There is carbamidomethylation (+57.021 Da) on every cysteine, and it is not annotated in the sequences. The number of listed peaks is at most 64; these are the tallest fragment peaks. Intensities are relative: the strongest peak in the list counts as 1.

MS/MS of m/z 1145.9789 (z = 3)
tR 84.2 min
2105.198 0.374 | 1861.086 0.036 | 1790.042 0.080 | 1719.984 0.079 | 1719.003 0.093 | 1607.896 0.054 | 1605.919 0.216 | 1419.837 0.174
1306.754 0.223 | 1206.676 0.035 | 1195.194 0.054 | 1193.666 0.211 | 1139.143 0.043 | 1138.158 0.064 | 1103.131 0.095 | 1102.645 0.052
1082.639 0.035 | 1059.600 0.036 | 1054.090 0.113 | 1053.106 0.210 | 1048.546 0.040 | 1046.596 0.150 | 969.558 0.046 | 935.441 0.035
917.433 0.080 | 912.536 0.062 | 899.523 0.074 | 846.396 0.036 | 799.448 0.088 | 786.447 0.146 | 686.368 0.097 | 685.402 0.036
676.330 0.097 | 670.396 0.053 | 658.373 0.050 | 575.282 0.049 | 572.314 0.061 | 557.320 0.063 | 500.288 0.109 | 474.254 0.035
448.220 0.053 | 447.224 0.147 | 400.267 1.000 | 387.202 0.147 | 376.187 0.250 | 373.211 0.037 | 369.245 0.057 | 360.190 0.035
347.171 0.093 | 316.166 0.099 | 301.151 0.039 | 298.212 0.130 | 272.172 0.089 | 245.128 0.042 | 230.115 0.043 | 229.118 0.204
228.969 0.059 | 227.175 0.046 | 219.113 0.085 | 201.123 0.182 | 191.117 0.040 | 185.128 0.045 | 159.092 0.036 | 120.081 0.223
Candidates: {"DIFAQTSTALIAVPFAALWLLFFITLGDPRK": "firm, 99%"}
Mods: none; Calculated monoisotopic mass: 3434.9006 Da; Precursor error: +4.1 ppm; Explained intensity: 82%; Cleavages seen: 22 of 30; Residues whose order the peaks leave open: D1-I2, S7-A9, P14-F15, G27-D28, P29-K31
Peak assignments:
2105.198 0.374 (y18) | 1861.086 0.036 (y16) | 1790.042 0.080 (y15) | 1719.984 0.079 (?) | 1719.003 0.093 (y14) | 1607.896 0.054 (?) | 1605.919 0.216 (y13) | 1419.837 0.174 (y12)
1306.754 0.223 (y11) | 1206.676 0.035 (?) | 1195.194 0.054 (?) | 1193.666 0.211 (y10) | 1139.143 0.043 (?) | 1138.158 0.064 (y20 2+) | 1103.131 0.095 (?) | 1102.645 0.052 (y19 2+)
1082.639 0.035 (?) | 1059.600 0.036 (?) | 1054.090 0.113 (?) | 1053.106 0.210 (y18 2+) | 1048.546 0.040 (?) | 1046.596 0.150 (y9) | 969.558 0.046 (?) | 935.441 0.035 (b9)
917.433 0.080 (b9-H2O) | 912.536 0.062 (?) | 899.523 0.074 (y8) | 846.396 0.036 (b8-H2O) | 799.448 0.088 (?) | 786.447 0.146 (y7) | 686.368 0.097 (int PFAALW) | 685.402 0.036 (y6)
676.330 0.097 (b6) | 670.396 0.053 (?) | 658.373 0.050 (?) | 575.282 0.049 (b5) | 572.314 0.061 (y5) | 557.320 0.063 (?) | 500.288 0.109 (int PFAAL) | 474.254 0.035 (?)
448.220 0.053 (int FAQT) | 447.224 0.147 (b4) | 400.267 1.000 (y3) | 387.202 0.147 (int PFAA) | 376.187 0.250 (b3) | 373.211 0.037 (int STAL) | 369.245 0.057 (?) | 360.190 0.035 (?)
347.171 0.093 (int FAQ) | 316.166 0.099 (int PFA) | 301.151 0.039 (int AQT) | 298.212 0.130 (int ALI) | 272.172 0.089 (?) | 245.128 0.042 (int PF) | 230.115 0.043 (int QT) | 229.118 0.204 (b2)
228.969 0.059 (?) | 227.175 0.046 (int LI) | 219.113 0.085 (int FA) | 201.123 0.182 (a2) | 191.117 0.040 (int FA-CO) | 185.128 0.045 (int AL) | 159.092 0.036 (immonium W) | 120.081 0.223 (immonium F)

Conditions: The sample: organism: Metallosphaera javensis; material: whole cells; treatment: none (host monoculture). For digestion, trypsin was used. MS2 spectra: HCD, acquired on Orbitrap Exploris 480.